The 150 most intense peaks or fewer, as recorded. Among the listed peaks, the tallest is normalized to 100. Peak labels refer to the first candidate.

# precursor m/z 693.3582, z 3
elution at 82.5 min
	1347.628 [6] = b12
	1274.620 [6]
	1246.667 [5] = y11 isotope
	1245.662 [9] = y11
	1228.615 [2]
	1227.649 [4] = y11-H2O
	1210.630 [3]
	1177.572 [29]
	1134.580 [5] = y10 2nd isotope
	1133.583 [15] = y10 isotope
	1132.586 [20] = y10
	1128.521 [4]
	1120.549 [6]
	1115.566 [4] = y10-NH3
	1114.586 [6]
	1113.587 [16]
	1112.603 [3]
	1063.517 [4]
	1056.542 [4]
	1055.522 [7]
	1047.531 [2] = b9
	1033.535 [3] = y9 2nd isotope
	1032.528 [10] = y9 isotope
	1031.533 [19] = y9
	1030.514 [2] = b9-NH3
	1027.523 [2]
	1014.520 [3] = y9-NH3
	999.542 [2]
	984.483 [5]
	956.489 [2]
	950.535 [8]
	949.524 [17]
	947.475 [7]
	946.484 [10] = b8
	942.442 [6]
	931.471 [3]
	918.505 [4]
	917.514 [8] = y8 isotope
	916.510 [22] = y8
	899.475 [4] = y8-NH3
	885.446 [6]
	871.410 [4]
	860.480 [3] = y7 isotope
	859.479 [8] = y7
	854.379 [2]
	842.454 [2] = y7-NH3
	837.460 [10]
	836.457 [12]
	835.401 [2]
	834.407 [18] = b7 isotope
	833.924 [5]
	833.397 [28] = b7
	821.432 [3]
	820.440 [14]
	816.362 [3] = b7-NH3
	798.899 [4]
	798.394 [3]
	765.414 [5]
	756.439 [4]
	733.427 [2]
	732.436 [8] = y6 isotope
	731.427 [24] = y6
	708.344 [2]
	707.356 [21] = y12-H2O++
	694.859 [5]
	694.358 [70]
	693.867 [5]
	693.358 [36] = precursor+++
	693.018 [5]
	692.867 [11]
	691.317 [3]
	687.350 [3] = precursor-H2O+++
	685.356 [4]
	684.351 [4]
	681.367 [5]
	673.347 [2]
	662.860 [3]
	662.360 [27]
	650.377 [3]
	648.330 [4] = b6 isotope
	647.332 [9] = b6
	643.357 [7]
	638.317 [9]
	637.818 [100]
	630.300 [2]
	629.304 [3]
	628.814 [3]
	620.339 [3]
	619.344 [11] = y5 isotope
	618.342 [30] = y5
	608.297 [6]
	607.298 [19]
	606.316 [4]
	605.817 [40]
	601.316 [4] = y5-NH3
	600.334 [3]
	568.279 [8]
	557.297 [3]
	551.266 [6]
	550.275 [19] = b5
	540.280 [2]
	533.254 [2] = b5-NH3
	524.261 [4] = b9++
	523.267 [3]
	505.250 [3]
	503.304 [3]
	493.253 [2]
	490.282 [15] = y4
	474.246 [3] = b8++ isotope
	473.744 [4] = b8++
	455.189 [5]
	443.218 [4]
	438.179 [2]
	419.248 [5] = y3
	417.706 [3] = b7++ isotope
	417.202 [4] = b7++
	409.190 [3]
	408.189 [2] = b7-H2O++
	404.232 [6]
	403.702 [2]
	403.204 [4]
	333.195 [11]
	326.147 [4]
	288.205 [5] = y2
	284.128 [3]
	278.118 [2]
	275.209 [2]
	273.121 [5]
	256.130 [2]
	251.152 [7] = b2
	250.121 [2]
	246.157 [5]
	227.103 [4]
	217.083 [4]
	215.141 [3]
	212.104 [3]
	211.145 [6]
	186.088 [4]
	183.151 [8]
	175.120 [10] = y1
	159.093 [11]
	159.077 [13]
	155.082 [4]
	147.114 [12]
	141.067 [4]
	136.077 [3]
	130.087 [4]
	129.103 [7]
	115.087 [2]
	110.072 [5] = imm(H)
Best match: IHNANPE(+57.02)LTDGQIQAMLR, probable, 85%
Mods: carbamidomethylation on E7
Theoretical neutral mass: 2077.0375 Da
Precursor mass error: +7.4 ppm
Cleavages seen: 14 of 17
Protein: Acetyl-CoA carboxylase 1 (ACACA, Q13085)
Organism: Homo sapiens
Measured neutral mass: 2077.053 Da

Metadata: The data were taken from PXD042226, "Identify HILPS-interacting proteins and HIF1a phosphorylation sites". The sample was sourced from Homo sapiens. Sample conditions: material: RNA pull-down eluate; treatment: bait: biotinylated antisense HILPS RNA (control). Peptides were generated by digestion with trypsin. The instrument in this experiment was Q Exactive; ions were fragmented by HCD.